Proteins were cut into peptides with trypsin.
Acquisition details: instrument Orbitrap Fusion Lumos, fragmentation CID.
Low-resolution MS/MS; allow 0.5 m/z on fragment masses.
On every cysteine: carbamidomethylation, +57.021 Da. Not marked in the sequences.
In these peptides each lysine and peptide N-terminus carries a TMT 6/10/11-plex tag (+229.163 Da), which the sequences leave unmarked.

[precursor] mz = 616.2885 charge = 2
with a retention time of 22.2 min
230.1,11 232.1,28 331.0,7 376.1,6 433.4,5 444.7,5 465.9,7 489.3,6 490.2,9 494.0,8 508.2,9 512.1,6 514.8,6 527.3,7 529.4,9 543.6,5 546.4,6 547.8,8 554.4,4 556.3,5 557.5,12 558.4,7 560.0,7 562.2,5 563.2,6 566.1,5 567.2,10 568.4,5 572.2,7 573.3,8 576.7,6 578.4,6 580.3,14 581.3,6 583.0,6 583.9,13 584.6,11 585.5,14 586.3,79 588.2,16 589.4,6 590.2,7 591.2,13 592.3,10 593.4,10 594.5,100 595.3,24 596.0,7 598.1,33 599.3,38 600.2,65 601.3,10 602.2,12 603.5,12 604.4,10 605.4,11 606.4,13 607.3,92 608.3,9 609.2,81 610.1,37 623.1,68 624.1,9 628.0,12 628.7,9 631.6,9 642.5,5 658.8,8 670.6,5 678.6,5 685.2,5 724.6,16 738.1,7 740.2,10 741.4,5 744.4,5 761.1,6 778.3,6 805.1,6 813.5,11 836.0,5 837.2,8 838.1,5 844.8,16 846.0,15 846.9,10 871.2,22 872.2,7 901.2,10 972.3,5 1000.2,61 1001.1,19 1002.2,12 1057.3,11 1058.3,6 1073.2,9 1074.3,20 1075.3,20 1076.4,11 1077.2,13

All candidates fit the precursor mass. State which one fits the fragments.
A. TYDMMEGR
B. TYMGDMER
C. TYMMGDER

A, namely TYDMMEGR. Matched b and y ions stand at 11 for A, 6 for B and 7 for C.

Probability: 0.99
Marked peaks: [(232.1, "y2"), (623.1, "y5"), (738.1, "y6"), (901.2, "y7"), (331.0, "b1"), (494.0, "b2"), (609.2, "b3"), (740.2, "b4"), (871.2, "b5"), (1000.2, "b6"), (1057.3, "b7"), (591.2, "b3-18"), (972.3, "a6"), (607.3, "prec-18^2+"), (610.1, "b3 M+1"), (624.1, "y5 M+1"), (872.2, "b5 M+1"), (1001.1, "b6 M+1"), (1058.3, "b7 M+1")]